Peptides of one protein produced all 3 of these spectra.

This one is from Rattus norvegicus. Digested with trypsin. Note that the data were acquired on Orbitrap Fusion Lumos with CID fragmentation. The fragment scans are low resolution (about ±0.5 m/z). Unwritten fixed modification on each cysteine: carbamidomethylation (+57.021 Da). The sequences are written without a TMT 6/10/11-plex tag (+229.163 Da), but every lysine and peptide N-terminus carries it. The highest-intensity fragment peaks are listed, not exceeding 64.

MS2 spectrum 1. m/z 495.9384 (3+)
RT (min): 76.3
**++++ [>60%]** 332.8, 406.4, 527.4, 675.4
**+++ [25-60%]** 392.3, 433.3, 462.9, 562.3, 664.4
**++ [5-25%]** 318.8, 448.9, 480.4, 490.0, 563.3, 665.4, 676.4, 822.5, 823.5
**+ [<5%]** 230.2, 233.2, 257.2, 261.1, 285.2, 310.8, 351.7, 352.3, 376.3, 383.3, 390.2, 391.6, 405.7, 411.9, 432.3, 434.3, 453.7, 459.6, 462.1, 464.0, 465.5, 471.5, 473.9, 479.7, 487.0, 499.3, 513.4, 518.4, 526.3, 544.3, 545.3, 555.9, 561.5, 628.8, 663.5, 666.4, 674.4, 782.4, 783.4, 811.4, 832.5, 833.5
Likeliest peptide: CHHFLEGK [secure]
Assigned peaks: y1 = 376.3; y2 = 433.3; y3 = 562.3; y4 = 675.4; y5 = 822.5; y5++ = 411.9; y6++ = 480.4; b1 = 390.2; b3 = 664.4; b3++ = 332.8; b4++ = 406.4; b5++ = 462.9; b6++ = 527.4; b7++ = 555.9; y3-H2O = 544.3; precursor-H2O+++ = 490.0; y2 isotope = 434.3; y3-H2O isotope = 545.3; y3 isotope = 563.3; b3 isotope = 665.4; y4 isotope = 676.4; y5 isotope = 823.5

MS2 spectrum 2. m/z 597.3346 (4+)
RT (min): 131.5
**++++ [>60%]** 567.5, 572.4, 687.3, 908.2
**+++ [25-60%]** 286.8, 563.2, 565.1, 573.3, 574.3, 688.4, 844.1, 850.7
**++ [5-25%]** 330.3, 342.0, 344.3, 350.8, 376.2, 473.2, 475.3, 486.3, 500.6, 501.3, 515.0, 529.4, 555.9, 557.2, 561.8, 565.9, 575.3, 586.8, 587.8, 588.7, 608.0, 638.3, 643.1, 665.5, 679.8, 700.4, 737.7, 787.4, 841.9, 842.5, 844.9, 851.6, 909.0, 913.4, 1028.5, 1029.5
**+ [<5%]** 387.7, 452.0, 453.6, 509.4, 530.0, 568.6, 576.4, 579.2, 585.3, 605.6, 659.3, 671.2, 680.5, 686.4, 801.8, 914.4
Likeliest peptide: SQELPEDWDKQPVK [secure]
Assigned peaks: y1 = 376.2; y2 = 475.3; y3 = 572.4; y3++ = 286.8; y4 = 700.4; y6++ = 586.8; y7++ = 679.8; y10++ = 850.7; y10+++ = 567.5; b3 = 574.3; b4 = 687.3; b6 = 913.4; b7 = 1028.5; b7++ = 515.0; b8++ = 608.0; b9++ = 665.5; b10++ = 844.1; b11++ = 908.2; y3 isotope = 573.3; b3 isotope = 575.3; b4 isotope = 688.4; b6 isotope = 914.4; b7 isotope = 1029.5

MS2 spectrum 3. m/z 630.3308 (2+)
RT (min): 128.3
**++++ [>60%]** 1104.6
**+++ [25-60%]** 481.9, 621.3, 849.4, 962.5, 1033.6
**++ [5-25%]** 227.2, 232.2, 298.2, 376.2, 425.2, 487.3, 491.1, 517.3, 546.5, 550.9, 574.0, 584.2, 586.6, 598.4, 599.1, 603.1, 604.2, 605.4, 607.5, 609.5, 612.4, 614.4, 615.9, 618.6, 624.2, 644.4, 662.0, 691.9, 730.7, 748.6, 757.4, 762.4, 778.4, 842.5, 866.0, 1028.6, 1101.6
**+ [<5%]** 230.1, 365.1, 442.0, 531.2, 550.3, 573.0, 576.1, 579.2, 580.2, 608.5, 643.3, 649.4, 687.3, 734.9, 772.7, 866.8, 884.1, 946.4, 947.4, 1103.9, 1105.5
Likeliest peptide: SNFAEALAAH [secure]
Assigned peaks: y2 = 227.2; y3 = 298.2; b4 = 649.4; b5 = 778.4; b6 = 849.4; b7 = 962.5; b8 = 1033.6; b9 = 1104.6; a3 = 550.3; precursor-H2O++ = 621.3; b9 isotope = 1105.5

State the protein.
Protein disulfide-isomerase (P4hb, P04785).

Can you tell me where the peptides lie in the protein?
SNFAEALAAH (34-43), CHHFLEGK (345-352), SQELPEDWDKQPVK (359-372).

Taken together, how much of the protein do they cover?
A total of 32 of 509 residues (6%).